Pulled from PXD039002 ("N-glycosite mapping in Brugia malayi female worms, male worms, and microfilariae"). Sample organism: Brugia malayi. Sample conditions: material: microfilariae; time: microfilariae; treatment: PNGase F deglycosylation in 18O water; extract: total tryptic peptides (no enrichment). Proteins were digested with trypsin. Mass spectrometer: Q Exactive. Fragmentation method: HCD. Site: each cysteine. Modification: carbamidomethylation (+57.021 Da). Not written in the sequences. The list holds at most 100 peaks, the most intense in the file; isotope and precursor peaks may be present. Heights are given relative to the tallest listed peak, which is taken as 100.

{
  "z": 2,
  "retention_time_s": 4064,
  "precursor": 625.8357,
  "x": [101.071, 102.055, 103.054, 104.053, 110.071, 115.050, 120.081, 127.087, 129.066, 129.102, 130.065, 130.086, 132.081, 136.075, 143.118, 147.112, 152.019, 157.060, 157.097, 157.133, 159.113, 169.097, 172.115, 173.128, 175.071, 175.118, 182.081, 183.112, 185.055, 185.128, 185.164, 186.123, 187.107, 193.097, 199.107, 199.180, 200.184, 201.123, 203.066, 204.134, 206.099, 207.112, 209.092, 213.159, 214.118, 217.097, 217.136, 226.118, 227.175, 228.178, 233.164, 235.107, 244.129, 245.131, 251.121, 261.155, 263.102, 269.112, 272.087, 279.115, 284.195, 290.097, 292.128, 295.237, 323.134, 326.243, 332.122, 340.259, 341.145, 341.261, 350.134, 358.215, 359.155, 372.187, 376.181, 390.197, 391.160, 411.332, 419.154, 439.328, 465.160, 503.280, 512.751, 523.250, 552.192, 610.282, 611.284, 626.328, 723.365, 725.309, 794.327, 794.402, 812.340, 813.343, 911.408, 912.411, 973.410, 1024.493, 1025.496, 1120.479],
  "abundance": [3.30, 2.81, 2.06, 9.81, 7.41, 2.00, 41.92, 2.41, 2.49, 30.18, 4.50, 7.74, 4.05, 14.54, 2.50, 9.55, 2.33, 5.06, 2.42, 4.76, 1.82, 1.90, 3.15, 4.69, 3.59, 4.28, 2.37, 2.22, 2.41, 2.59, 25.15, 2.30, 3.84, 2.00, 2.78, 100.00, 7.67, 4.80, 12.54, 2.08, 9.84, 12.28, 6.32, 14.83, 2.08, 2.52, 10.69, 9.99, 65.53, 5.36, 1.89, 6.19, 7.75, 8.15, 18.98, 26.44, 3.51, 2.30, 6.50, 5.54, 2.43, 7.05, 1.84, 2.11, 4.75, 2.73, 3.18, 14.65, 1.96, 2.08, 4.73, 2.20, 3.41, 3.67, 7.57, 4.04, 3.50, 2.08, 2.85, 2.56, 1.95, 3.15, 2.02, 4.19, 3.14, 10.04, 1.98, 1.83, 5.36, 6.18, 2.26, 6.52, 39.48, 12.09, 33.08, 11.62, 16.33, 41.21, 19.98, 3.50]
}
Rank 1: LIIVSDSFDNK - 99%
Calculated monoisotopic mass: 1249.6554 Da; Error: +1.1 ppm; Share of listed intensity explained: 72%; Bond coverage: 9 of 10; Source protein: Bm5749 (Bm5749, A0A0I9N866); Taxon: Brugia malayi; Precursor neutral mass: 1249.657 Da; Residues whose order the peaks leave open: none
Marked peaks: a2 (199.18); b2 (227.18); immonium F (120.08); y9 (1024.49); y7 (812.34); y8 (911.41); y1-H2O (129.10); y2 (261.16); IV-CO internal (185.16); y9 iso1 (1025.50); IV internal (213.16); b3 (340.26); SD internal (203.07); SF-CO internal (207.11); y7 iso1 (813.34); y8 iso1 (912.41); y5 (610.28); y1 (147.11); y2-NH3 (244.13); y1-NH3 (130.09); a2 iso1 (200.18); y3 (376.18); SDS internal (290.10); SDS-H2O internal (272.09); SF internal (235.11); y6 (725.31); b2 iso1 (228.18); DSF internal (350.13); y4 (523.25); VS internal (187.11); SD-CO internal (175.07); FD internal (263.10); y3-NH3 (359.16); DSF-H2O internal (332.12); IIV internal (326.24); b4 (439.33); SF-H2O internal (217.10); SD-H2O internal (185.06); y7-H2O (794.33); b3 iso1 (341.26); a4 (411.33); y9^2 (512.75); y5 iso1 (611.28); DSFD internal (465.16); VS-H2O internal (169.10); VS-CO internal (159.11)